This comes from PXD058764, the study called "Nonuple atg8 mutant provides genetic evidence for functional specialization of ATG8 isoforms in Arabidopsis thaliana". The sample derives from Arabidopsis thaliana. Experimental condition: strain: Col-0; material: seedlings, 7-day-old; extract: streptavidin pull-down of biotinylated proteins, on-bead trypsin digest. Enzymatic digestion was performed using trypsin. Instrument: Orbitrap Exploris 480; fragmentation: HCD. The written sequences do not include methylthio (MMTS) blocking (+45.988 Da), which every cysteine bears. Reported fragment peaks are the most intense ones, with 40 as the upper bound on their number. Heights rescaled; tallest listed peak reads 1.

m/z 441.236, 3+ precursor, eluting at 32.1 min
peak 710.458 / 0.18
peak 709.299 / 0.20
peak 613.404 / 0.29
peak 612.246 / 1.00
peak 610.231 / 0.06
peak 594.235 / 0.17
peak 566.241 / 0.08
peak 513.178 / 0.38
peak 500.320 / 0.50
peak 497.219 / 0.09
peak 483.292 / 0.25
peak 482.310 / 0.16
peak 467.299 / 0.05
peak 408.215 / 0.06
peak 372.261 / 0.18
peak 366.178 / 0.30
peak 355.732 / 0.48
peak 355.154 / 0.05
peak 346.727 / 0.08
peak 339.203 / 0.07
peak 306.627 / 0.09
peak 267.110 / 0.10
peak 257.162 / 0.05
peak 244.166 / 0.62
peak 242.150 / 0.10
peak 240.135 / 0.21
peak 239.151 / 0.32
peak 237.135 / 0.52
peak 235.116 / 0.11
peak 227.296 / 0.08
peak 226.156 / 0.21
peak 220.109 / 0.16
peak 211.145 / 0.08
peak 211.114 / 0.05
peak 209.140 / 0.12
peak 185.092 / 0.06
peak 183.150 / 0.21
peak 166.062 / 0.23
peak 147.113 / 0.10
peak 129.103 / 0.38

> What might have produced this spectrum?
VHEMDPLQKPK
Confidence: 0.99
Could also be: none in contention

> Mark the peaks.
{"y(1)-H2O": 129.10, "y(1)": 147.11, "int PL-CO": 183.15, "a(2)": 209.14, "int PL": 211.15, "y(2)-H2O": 226.16, "b(2)": 237.14, "y(4)-NH3²⁺": 242.15, "y(2)": 244.17, "int QK": 257.16, "int HE": 267.11, "b(5)²⁺": 306.63, "int PLQ": 339.20, "b(6)²⁺": 355.15, "y(6)²⁺": 355.73, "b(3)": 366.18, "y(3)": 372.26, "y(10)³⁺": 408.22, "int PLQK": 467.30, "y(4)-H2O": 482.31, "y(4)-NH3": 483.29, "b(4)": 497.22, "y(4)": 500.32, "int HEMD": 513.18, "b(5)-H2O": 594.24, "b(5)": 612.25, "y(5)": 613.40, "b(6)": 709.30, "y(6)": 710.46}